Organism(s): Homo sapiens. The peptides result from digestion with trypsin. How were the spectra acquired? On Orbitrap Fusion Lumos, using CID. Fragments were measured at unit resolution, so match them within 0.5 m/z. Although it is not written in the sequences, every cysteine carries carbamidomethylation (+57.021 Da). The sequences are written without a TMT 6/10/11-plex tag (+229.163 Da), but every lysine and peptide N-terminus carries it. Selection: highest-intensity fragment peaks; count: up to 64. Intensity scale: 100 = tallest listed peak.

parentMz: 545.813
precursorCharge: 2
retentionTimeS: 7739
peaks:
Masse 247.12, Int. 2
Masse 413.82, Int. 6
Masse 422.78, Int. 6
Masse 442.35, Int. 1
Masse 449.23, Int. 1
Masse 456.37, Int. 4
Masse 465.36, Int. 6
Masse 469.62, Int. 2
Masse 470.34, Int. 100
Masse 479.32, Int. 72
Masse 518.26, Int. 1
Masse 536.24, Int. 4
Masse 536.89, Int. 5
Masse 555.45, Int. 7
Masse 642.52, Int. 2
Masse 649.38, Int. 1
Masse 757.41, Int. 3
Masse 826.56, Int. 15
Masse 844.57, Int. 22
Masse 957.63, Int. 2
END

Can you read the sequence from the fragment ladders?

The 2+ precursor ion, m/z 545.813, has neutral mass 1089.611 Da.

y fragments, read from the C-terminus, starting with one water and one proton (19.018):
y2 247.12: +228.10 = perhaps D + L/I, or E + V, or M + P, or N + N (order unknown)
y4 449.23: +202.11 = perhaps A + M, or D + S, or T + T (order unknown)
y5 536.24: +87.01 = S
y6 649.38: +113.14 = L/I
MH+ exceeds the last y ion by 441.24, corresponding to perhaps D + P, or L/I + V, after taking off the terminal +229.16 (order unknown)

b ladder, starting at 1.007 for a proton, read from the N-terminus:
b2 442.35: +441.34 = perhaps D + P, or L/I + V, after taking off the terminal +229.16 (order unknown)
b3 555.45: +113.10 = L/I
b4 642.52: +87.07 = S
b5 757.41: +114.89 = D
b6 844.57: +87.16 = S
b7 957.63: +113.06 = L/I
Taking water and the last b ion from MH+ leaves 114.98 = D

That gives (441.34 Da)LSDSLD; these steps do not settle the rest. I and L are not distinguished.

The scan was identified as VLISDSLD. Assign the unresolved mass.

441.34 = [TMT6plex]-VL (calculated 441.315)
The peptide's calculated mass is 1089.612 Da.

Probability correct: 99%
Interpreted peaks:
- y2, 247.12
- b2, 442.35
- y4, 449.23
- y5-18, 518.26
- y5, 536.24
- p-18(2+), 536.89
- b3, 555.45
- b4, 642.52
- y6, 649.38
- b5, 757.41
- b6-18, 826.56
- b6, 844.57
- b7, 957.63